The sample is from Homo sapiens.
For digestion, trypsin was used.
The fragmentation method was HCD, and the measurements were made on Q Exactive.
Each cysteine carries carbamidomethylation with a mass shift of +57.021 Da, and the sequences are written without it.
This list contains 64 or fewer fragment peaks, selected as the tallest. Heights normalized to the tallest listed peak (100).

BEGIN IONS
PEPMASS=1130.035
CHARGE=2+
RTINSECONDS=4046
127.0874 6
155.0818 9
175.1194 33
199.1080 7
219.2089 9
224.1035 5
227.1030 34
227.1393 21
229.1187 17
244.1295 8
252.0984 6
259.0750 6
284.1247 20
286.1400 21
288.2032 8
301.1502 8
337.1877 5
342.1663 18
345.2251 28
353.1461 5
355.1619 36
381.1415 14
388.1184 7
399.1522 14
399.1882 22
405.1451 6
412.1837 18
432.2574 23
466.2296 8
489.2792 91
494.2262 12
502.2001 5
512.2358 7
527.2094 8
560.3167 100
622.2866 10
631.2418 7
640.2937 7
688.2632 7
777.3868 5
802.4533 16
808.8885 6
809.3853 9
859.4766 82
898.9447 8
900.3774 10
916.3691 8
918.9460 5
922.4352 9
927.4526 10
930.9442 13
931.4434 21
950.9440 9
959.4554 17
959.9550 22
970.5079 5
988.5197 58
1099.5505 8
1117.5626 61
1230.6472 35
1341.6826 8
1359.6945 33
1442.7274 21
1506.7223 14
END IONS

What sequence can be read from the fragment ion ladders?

For the precursor at m/z 1130.035 in charge state 2+, the neutral mass is 2258.055 Da.

y ladder, read from the C-terminal end, beginning with water plus a proton (19.018):
y1 175.1194: +156.1016 = R
y2 288.2032: +113.0838 = L/I
y3 345.2251: +57.0219 = G
y4 432.2574: +87.0323 = S
y5 489.2792: +57.0218 = G
y6 560.3167: +71.0375 = A
y? 802.4533: +242.1366 = a gap consistent with E + L/I, or K + N
y? 859.4766: +57.0233 = G
y? 988.5197: +129.0431 = E
y? 1117.5626: +129.0429 = E
y? 1230.6472: +113.0846 = L/I
y? 1359.6945: +129.0473 = E
y? 1506.7223: +147.0278 = M(+15.99)
What remains between the final y ion and the whole peptide (MH+)? 752.34 = a gap, left open

Beginning at a proton (1.007), read the b ions from the N-terminus:
b? 227.1393: +226.1320 = a gap, left open
b? 342.1663: +115.0270 = D
b? 399.1882: +57.0219 = G
b? 900.3774: +501.1892 = a gap, left open

From b 399.1882, y 1506.7223 and the neutral mass: 354.16 = a gap, left open

Sequence with mass gaps: [226.1320]DG[354.16]M(ox)ELEEG[242.1366]AGSGLR. Read L as L or I.

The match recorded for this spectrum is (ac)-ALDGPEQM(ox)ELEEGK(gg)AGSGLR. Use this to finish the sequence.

- (ac)-AL: calculated 226.132, observed 226.1320
- PEQ: calculated 354.154, observed 354.16
- K(gg): calculated 242.138, observed 242.1366
Peptide mass: 2258.048 Da (calculated).

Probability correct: 99%
Fragment ions: 175.1194 y1 +R, 288.2032 y2 +L, 345.2251 y3 +G, 432.2574 y4 +S, 489.2792 y5 +G, 560.3167 y6 +A, 802.4533 y7 +K(gg), 859.4766 y8 +G, 988.5197 y9 +E, 1117.5626 y10 +E, 1230.6472 y11 +L, 1359.6945 y12 +E, 1506.7223 y13 +M(ox), 930.9442 y16^2+ +PEQ, 959.4554 y17^2+ +G, 227.1393 b2 +(ac)-AL, 342.1663 b3 +D, 399.1882 b4 +G, 900.3774 b8, 970.5079 y9-H2O, 1099.5505 y10-H2O, 1341.6826 y12-H2O, 1442.7274 y13-CH4SO, 808.8885 y14-H2O^2+, 809.3853 y14-NH3^2+, 898.9447 y16-CH4SO^2+, 922.4352 y16-NH3^2+, 927.4526 y17-CH4SO^2+, 950.9440 y17-NH3^2+, 127.0874 int. GP-CO, 155.0818 int. GP, 199.1080 int. PE-CO, 227.1030 int. PE, 229.1187 int. LD, 284.1247 int. GPE, 286.1400 int. LDG, 355.1619 int. PEQ, 399.1522 int. DGPE, 405.1451 int. EQM(ox), 412.1837 int. GPEQ, 502.2001 int. PEQM(ox), 631.2418 int. PEQM(ox)E, 931.4434 y16^2+ 13C, 959.9550 y17^2+ 13C